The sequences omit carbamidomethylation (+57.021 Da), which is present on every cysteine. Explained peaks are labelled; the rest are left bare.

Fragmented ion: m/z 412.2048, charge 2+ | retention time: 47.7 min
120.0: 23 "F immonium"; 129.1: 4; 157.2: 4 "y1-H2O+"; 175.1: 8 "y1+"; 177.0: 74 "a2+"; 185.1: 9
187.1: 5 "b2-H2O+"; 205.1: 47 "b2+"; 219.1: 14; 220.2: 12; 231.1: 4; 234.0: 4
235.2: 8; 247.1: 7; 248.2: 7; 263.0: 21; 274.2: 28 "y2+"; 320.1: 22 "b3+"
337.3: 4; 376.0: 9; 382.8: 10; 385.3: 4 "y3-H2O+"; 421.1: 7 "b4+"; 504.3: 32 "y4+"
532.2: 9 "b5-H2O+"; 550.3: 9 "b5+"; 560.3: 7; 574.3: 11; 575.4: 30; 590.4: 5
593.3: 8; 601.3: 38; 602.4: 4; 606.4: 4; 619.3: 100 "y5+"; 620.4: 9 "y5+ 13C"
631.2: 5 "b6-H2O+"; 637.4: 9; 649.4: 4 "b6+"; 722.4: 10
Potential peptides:
  GFDTEVR 99%
Calculated monoisotopic mass: 822.3872 Da
Bond coverage: 5 of 6
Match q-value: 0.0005
Observed mass: 822.395 Da
Order taken from the database: G1-F2

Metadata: Species: Leishmania donovani. Mid-log promastigotes lysed in SDS/urea buffer; S-Trap trypsin digestion or short-run SDS-PAGE in-gel digestion with trypsin or chymotrypsin; C18 desalting; nanoLC (180 min gradient, C18) on LTQ-Orbitrap Velos Pro, top-20 DDA with dynamic exclusion. Conditions of this sample: strain: HU3; material: promastigote cells; time: mid-logarithmic growth phase; medium: RPMI with 10% fetal bovine serum and hemin. Digestion enzyme: trypsin. Spectra were acquired on LTQ Orbitrap Velos. Fragment masses are of low resolution, good to about 0.5 m/z.